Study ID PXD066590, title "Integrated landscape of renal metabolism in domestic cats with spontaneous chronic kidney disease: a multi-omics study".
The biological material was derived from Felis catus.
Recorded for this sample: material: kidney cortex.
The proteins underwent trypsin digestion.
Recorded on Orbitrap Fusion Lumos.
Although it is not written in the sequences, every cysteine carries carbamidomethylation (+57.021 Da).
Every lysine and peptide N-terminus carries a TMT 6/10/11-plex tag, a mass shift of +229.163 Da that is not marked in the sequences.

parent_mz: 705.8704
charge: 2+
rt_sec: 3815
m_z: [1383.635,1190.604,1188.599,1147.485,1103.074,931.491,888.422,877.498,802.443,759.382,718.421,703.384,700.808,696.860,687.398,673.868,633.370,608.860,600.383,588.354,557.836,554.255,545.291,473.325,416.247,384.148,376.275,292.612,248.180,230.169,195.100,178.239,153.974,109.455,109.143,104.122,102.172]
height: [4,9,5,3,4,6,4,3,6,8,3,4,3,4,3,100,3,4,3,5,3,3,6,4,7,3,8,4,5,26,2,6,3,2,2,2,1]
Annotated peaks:
- y1 +K, 376.275
- b1 +W, 416.247
- b2 +E, 545.291
- b4 +VD, 759.382
- b5 +E, 888.422
- y3-CH4SO, 588.354
- y5-CH4SO, 802.443
- y6-CH4SO, 931.491
- precursor-CH4SO^2, 673.868
- precursor-H2O^2, 696.860
- tag ion, 230.169
Interpretation: WEVDEM[Oxidation]K, 0.90
Formula: C57[13C]8H101N11[15N]2O19S
Error: -0.3 ppm
Backbone bonds with an ion: 5 of 6
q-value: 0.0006